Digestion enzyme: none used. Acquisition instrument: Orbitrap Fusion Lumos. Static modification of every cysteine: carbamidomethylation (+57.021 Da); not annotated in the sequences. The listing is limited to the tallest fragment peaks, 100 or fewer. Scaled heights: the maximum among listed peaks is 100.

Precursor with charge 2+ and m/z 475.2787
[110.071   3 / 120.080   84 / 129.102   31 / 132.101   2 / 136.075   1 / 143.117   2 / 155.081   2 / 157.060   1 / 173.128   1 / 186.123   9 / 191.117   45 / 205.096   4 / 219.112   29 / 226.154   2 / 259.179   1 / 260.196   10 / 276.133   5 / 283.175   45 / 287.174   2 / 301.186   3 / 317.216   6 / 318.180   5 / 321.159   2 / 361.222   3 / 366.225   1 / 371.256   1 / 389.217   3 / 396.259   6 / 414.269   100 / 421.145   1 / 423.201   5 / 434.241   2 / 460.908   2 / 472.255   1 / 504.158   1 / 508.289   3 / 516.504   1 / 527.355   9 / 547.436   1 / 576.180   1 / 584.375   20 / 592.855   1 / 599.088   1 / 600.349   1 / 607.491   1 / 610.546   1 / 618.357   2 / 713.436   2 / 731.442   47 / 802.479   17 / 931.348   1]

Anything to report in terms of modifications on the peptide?
The answer is no.

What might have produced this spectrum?
FAFGLPGKL (prob. 99%)

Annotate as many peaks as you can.
Imm-F at 120.080, y1 at 132.101, internal PG at 155.081, internal GK at 186.123, a2 at 191.117, internal FG at 205.096, b2 at 219.112, y2 at 260.196, internal AFG at 276.133, internal PGK at 283.175, y3 at 317.216, internal FGL at 318.180, y7++ at 366.225, internal AFGL at 389.217, y4-H2O at 396.259, y4 at 414.269, b4 at 423.201, y5 at 527.355, y6 at 584.375, y7 at 731.442, y8 at 802.479

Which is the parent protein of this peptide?
Solute carrier family 38 member 6 (SLC38A6, Q8IZM9, Homo sapiens), residues 114 to 122.

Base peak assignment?
The ion at m/z 414.269 is y4, corresponding to the last 4 residues (PGKL), charge 1+.

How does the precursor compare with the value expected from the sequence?
The computed m/z is 475.2789; the error is therefore -0.5 ppm.

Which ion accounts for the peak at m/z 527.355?
The signal at m/z 527.355 corresponds to y5, namely the last 5 residues (LPGKL), charge 1+.